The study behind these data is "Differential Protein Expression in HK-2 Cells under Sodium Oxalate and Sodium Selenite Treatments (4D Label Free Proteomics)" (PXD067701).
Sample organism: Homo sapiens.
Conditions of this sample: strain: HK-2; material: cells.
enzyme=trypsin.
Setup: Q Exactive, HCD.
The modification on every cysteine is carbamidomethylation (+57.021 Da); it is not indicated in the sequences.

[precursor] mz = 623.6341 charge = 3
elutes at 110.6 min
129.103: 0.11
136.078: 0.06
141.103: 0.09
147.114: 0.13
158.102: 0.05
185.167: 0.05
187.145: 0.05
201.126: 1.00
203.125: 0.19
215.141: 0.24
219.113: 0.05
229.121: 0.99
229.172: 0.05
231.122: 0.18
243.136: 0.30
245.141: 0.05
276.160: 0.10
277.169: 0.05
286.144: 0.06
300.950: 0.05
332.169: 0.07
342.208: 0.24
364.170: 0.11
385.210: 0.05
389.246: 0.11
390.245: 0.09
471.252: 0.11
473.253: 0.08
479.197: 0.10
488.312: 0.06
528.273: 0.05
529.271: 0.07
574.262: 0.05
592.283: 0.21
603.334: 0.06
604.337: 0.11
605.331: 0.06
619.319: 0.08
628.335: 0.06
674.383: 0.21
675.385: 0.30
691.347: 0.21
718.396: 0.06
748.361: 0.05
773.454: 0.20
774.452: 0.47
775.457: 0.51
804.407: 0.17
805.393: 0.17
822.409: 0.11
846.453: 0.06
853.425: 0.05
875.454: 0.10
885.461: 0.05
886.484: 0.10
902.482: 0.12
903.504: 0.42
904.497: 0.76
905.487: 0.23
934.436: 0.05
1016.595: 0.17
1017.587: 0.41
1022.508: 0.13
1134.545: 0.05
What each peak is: {"y1": 147.114, "y3": 364.170, "y4": 479.197, "y5": 592.283, "y6": 691.347, "y7": 822.409, "b2": 231.122, "b3": 332.169, "b7": 804.407, "y1-H2O": 129.103, "y5-H2O": 574.262, "a2": 203.125}
Peptide: MVTMVEIDQMVIDGCK [fairly confident]
Formula: C77H133N19O26S4
Matched intensity: 15%
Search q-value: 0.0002
From protein: Spermine synthase (SMS, P52788)
Position in protein: 215-230
Observed mass: 1867.880 Da
Order not fixed by the main ion series: M1-V2, M4-I7, D8-Q9, G14-C15
Looks chimeric with: DLLEVADVLEK/2 at m/z 622.35, with b2 229.121, y2 276.160, b3 342.208, y3 389.246, b4 471.252, y4 488.312, y6 674.383, y7 773.454